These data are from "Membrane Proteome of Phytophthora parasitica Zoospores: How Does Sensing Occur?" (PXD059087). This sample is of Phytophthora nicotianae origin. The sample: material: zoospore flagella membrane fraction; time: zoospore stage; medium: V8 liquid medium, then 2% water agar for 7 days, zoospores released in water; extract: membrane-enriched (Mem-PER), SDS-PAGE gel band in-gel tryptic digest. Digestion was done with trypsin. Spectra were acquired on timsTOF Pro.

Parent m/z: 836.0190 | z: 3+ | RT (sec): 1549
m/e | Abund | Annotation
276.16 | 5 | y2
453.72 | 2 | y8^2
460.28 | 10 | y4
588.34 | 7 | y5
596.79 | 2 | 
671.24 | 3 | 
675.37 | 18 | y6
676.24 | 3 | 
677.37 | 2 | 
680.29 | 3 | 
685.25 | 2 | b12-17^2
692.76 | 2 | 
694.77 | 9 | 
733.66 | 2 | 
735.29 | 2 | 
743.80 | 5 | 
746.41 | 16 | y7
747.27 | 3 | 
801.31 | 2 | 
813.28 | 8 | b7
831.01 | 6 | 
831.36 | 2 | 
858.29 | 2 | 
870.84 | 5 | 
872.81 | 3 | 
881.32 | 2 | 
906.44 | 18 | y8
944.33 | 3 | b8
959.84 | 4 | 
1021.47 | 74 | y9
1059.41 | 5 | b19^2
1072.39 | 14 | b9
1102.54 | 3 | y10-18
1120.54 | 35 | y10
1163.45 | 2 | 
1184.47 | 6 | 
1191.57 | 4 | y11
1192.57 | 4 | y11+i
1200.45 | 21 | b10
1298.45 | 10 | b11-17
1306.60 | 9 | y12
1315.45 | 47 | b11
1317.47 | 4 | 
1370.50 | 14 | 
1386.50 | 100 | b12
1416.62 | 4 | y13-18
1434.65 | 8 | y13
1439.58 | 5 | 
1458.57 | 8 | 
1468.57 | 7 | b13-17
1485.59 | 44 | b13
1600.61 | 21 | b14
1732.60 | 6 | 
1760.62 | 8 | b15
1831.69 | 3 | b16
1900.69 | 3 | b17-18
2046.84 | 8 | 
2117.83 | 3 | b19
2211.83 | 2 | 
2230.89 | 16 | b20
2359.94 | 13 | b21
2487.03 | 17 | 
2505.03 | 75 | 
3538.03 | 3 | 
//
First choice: NADMHEDMQQDAVDC(+57.02)ASQALEK
Match probability: 0.99
Could also be: n/a
Chemical formula: C98H156N30O41S3
Bond coverage: 15 of 21
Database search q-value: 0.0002
Observed mass: 2505.035 Da